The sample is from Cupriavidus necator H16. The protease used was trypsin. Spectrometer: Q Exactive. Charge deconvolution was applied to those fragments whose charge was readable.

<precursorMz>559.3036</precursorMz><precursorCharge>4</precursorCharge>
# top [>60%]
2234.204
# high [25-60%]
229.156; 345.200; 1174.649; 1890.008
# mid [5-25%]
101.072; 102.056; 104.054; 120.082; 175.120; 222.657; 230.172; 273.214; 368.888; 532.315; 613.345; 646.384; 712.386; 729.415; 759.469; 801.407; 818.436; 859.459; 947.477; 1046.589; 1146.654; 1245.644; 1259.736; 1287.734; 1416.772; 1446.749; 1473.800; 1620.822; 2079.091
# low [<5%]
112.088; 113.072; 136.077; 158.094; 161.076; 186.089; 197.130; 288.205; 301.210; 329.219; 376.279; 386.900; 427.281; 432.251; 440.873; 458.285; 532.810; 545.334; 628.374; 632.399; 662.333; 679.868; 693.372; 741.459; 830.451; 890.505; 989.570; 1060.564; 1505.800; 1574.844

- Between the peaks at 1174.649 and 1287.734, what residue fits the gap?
  With a residue mass of 113.084, leucine or isoleucine (L/I) matches the gap of 113.085.

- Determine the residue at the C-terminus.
  Arginine, written R.

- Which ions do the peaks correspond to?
  y_1+ +R = 175.120, y_3++ +LR = 222.657, y_7+ = 818.436, y_8+ +E = 947.477, y_9+ +L = 1060.564, y_11+ +GQ = 1245.644, y_12++ +I = 679.868, y_13+ +F = 1505.800, y_14+ +D = 1620.822, y_16+ +LR = 1890.008, b_1+ +(tmt)-D = 345.200, b_2+ +L = 458.285, b_4+ +RD = 729.415, b_6+ +FI = 989.570, b_7+ +G = 1046.589, b_8+ +Q = 1174.649, b_9+ +L = 1287.734, b_10+ +E = 1416.772, b_11+ +G = 1473.800, y_1-NH3+ = 158.094, y_3-NH3+ = 427.281, y_5-NH3+ = 613.345, y_7-NH3+ = 801.407, b_4-NH3+ = 712.386, b_5-NH3+ = 859.459, a_8+ = 1146.654, a_9+ = 1259.736, precursor+ = 2234.204, int(GQ) = 186.089, imm(Q) = 101.072, imm(E) = 102.056, imm(M) = 104.054, imm(R-NH3) = 112.088, imm(F) = 120.082, intact tag = 230.172

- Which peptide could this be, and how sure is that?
  (tmt)-DLRDFIGQLEGMGELRR [0.99]

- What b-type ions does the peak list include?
  b1, b2, b4, b6, b7, b8, b9, b10 and b11.

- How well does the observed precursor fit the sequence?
  m/z calculated: 559.3033. Resulting error: +0.6 ppm.

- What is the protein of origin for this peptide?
  3-octaprenyl-4-hydroxybenzoate carboxy-lyase (ubiD, Q0K7T5), residues 5 to 21.

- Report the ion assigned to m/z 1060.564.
  The peak at m/z 1060.564 is the ion y_9+, which here means the last 9 residues (LEGMGELRR), charge 1+.